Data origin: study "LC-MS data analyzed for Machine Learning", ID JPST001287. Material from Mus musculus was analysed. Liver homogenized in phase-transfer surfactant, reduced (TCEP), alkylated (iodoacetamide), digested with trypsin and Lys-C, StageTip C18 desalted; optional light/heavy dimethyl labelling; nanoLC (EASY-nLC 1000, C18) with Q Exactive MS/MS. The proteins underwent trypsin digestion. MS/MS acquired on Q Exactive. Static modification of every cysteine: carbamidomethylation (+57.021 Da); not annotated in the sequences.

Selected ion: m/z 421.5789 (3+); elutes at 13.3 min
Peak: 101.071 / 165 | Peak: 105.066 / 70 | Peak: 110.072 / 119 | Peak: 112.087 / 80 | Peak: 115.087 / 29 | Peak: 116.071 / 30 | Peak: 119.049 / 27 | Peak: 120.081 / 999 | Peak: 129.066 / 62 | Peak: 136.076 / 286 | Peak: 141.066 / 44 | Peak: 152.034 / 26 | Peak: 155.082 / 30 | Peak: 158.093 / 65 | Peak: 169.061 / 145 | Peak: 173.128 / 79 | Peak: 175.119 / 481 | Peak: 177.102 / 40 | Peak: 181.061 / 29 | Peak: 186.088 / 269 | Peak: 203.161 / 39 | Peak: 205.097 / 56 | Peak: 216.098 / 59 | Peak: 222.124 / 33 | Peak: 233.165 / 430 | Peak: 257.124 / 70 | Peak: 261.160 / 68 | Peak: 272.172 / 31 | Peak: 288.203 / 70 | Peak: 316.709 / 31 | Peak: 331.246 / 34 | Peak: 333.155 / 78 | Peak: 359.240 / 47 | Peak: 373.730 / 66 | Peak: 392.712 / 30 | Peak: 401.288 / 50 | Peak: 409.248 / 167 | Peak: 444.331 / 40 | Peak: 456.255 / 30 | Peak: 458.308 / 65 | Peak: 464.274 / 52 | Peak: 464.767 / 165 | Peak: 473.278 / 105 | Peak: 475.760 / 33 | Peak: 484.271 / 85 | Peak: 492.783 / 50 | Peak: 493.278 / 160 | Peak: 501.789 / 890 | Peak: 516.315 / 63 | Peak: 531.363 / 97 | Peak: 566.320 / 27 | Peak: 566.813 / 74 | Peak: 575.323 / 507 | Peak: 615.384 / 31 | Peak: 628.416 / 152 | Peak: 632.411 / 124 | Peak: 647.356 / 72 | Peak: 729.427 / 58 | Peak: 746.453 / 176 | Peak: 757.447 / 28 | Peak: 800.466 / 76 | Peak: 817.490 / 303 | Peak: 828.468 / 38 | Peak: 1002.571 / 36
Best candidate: IFGQANTSLK[Dimethyl]R
Estimated confidence: high, 90%
PTMs: dimethylation on K10
Molecular formula: C56H95N17O16
Mass error: +0.5 ppm
Taxon: Mus musculus
Precursor neutral mass: 1261.715 Da
Order not fixed by the main ion series: none
Fragment ions: 175.12 (y1) | 331.25 (y2) | 444.33 (y3) | 531.36 (y4) | 632.41 (y5) | 316.71 (y5^2) | 746.45 (y6) | 373.73 (y6^2) | 817.49 (y7) | 409.25 (y7^2) | 473.28 (y8^2) | 1002.57 (y9) | 501.79 (y9^2) | 575.32 (y10^2) | 261.16 (b2) | 158.09 (y1-NH3) | 615.38 (y5-NH3) | 729.43 (y6-NH3) | 800.47 (y7-NH3) | 464.27 (y8-H2O^2) | 464.77 (y8-NH3^2) | 492.78 (y9-H2O^2) | 493.28 (y9-NH3^2) | 566.32 (y10-H2O^2) | 566.81 (y10-NH3^2) | 233.17 (a2) | 177.10 (internal FG-CO) | 186.09 (internal GQ) | 205.10 (internal FG) | 216.10 (internal NT) | 257.12 (internal GQA) | 333.16 (internal FGQ) | 101.07 (immonium Q) | 112.09 (immonium R-NH3) | 120.08 (immonium F)